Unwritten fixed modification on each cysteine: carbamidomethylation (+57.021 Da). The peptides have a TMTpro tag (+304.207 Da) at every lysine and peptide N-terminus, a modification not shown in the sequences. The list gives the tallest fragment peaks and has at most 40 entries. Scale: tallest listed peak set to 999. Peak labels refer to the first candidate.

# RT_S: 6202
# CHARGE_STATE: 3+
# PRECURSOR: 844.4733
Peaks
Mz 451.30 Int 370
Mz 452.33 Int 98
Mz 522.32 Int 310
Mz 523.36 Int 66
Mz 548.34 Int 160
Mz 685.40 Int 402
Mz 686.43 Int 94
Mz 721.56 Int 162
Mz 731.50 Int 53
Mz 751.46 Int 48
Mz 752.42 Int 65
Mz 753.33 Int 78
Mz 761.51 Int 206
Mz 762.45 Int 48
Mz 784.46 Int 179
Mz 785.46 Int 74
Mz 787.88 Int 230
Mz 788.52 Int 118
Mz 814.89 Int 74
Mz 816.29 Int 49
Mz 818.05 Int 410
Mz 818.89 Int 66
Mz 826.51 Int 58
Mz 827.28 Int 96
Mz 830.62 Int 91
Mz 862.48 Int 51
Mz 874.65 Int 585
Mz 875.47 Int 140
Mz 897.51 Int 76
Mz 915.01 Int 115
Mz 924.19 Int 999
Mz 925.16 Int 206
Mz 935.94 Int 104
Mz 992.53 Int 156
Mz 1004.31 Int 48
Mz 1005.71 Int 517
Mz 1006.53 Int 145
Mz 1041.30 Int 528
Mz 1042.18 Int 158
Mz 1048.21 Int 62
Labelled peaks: b14^2 = 924.19 | b13^2 = 874.65 | b16^2 = 1041.30 | b15^2 = 1005.71 | b12^2 = 818.05 | y3 = 685.40 | y1 = 451.30 | y2 = 522.32 | b11^2 = 761.51 | y4 = 784.46 | b14-18^2 = 915.01 | y3 isotope = 686.43 | y5 = 897.51 | y4 isotope = 785.46 | y2 isotope = 523.36 | b11-18^2 = 752.42 | b3 = 751.46
Best hit: FWITN(deam)GPDADVLIVYAK
Reliability: 75%
Other possibilities: another sequence or form (confidence 25%)
Precursor neutral mass: 2530.398 Da

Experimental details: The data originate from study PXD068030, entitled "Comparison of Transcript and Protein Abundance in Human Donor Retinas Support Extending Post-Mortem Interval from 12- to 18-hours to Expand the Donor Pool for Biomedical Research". The sample originates from Homo sapiens. The sample: material: retina (macular punch inferior to fovea); mixed in multiplex: post-mortem interval 12 h and 18 h, 7 donors; fraction: high pH fraction 31% acetonitrile. Enzyme: trypsin. The instrument in this experiment was Orbitrap Eclipse; ions were fragmented by CID. Fragment tolerance: 0.5 m/z.